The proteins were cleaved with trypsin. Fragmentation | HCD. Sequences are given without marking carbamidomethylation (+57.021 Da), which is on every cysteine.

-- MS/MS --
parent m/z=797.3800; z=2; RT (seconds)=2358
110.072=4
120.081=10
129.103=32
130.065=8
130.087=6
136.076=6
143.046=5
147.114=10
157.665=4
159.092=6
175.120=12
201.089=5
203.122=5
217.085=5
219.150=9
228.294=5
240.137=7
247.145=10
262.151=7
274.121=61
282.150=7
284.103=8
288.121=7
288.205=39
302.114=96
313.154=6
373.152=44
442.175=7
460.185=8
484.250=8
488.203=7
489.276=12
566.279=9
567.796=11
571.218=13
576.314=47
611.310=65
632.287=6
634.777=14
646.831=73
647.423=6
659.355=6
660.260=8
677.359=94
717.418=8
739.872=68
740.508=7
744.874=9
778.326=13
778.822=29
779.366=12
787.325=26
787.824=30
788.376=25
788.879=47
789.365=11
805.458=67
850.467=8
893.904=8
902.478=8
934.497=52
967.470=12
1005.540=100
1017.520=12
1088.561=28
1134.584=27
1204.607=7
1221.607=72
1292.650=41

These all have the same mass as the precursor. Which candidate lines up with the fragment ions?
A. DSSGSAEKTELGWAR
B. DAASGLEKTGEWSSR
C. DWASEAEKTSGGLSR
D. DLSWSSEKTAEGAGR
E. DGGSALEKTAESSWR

C, that is, DWASEAEKTSGGLSR. Matched b and y ion counts: 2 for A, 3 for B, 19 for C, 2 for D and 2 for E.

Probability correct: 99%
Ions assigned: 159.09 (immonium W) | 175.12 (y1) | 201.09 (int. EA) | 262.15 (y2) | 274.12 (a2) | 284.10 (b2-18) | 288.12 (int. ASE) | 302.11 (b2) | 373.15 (b3) | 442.18 (b4-18) | 460.19 (b4) | 489.28 (y5) | 567.80 (y11(2+)) | 571.22 (b5-18) | 576.31 (y6) | 611.31 (y12(2+)) | 646.83 (y13(2+)) | 659.36 (y7-18) | 660.26 (b6) | 677.36 (y7) | 739.87 (y14(2+)) | 788.38 (p-18(2+)) | 788.88 (p-17(2+)) | 805.46 (y8) | 934.50 (y9) | 1005.54 (y10) | 1134.58 (y11) | 1221.61 (y12) | 1292.65 (y13)